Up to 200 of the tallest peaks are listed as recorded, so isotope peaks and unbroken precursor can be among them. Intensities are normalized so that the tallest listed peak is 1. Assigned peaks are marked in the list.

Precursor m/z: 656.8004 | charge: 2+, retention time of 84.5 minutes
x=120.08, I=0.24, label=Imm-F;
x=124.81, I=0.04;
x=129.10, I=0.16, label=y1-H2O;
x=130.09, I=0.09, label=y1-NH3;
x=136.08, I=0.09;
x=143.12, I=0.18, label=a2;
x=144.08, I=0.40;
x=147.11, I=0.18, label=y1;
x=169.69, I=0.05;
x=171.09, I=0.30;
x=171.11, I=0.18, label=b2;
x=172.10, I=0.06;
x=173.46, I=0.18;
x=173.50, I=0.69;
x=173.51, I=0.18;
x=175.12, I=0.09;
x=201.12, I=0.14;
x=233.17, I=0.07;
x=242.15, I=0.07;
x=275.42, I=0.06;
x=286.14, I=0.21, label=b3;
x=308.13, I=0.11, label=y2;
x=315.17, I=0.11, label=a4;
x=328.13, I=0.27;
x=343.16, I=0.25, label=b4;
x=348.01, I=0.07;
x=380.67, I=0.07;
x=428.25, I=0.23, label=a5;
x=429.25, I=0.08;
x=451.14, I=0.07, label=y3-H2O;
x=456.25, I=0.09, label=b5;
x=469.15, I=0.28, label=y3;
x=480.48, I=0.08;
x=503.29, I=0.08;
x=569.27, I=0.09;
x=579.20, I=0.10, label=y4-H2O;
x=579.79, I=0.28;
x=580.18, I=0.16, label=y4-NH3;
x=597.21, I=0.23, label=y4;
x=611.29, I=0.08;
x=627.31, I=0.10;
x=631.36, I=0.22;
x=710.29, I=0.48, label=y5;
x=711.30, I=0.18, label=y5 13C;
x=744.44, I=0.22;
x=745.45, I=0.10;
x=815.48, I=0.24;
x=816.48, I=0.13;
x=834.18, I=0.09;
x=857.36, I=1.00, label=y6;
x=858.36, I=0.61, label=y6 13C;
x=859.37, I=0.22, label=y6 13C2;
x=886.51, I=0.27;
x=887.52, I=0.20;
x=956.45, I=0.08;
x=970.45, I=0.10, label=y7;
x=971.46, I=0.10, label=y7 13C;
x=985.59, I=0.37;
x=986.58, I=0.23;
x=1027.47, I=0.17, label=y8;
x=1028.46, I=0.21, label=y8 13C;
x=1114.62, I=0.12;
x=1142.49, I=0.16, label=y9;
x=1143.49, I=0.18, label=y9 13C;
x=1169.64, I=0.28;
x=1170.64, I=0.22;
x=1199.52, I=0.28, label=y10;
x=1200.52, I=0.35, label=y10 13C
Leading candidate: LGDGLFLQC[+58.0055]C[+58.0055]K (very high, 99%)
Modified residues: carboxymethylation on C9 and carboxymethylation on C10
Formula: C56H89N13O19S2
Monoisotopic mass: 1311.5839 Da
Share of listed intensity explained: 52%
Bonds covered: 10 of 10
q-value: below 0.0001
Precursor neutral mass: 1311.586 Da

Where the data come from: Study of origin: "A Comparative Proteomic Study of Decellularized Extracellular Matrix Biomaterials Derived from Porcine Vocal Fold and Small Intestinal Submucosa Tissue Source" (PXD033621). This one is from Sus scrofa. Experimental condition: material: vocal fold; treatment: native (not decellularized). Enzyme: trypsin. The mass spectrometer was Orbitrap Fusion.